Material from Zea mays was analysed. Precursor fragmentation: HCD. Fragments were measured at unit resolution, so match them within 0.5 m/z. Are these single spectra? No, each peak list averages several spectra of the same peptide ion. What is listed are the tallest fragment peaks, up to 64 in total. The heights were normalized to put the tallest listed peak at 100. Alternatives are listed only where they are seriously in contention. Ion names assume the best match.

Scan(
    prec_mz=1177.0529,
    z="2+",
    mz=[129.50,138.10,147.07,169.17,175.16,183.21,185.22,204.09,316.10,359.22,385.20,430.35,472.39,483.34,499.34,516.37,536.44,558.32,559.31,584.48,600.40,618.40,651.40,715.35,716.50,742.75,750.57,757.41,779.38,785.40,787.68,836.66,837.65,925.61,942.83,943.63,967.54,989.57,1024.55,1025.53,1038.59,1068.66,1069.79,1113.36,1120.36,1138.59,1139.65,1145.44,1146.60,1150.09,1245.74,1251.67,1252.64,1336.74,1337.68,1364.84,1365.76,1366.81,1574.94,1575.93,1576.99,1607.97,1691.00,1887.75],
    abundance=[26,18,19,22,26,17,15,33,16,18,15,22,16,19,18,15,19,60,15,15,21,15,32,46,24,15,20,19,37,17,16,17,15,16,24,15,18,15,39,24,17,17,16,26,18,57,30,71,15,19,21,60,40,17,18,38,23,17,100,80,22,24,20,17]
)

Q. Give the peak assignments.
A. y_1 +R (175.16), y_4 +GVV (430.35), y_5 +Q (558.32), y_8 +MYD (967.54), y_9 +G (1024.55), y_10 +N (1138.59), y_11 +L (1251.67), y_12 +L (1364.84), y_14 +PL (1574.94), b_2 +PA (169.17), b_3 +M[+15.9949] (316.10), b_8 (779.38), b_10 +PL (989.57), b_4-H2O (385.20), b_6-H2O (499.34), y_15-H2O²⁺ or y_7 (836.66), y_5+i (559.31), y_9+i (1025.53), y_10+i (1139.65), y_11+i (1252.64), y_12+i (1365.76), y_14+i (1575.93)

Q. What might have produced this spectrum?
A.
1) PAM[+15.9949]SGGM[+15.9949]DPLLLNGMYDQGVVR	0.99

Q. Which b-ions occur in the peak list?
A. b2, b3, b8 and b10.

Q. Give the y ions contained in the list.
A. y1, y4, y5, y8, y9, y10, y11, y12 and y14.

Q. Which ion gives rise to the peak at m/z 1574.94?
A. mz=1574.94; ion=y_14; description=the last 14 residues (PLLLNGMYDQGVVR), charge 1+

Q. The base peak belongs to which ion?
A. m/z 1574.94 represents y_14, namely the last 14 residues (PLLLNGMYDQGVVR), charge 1+.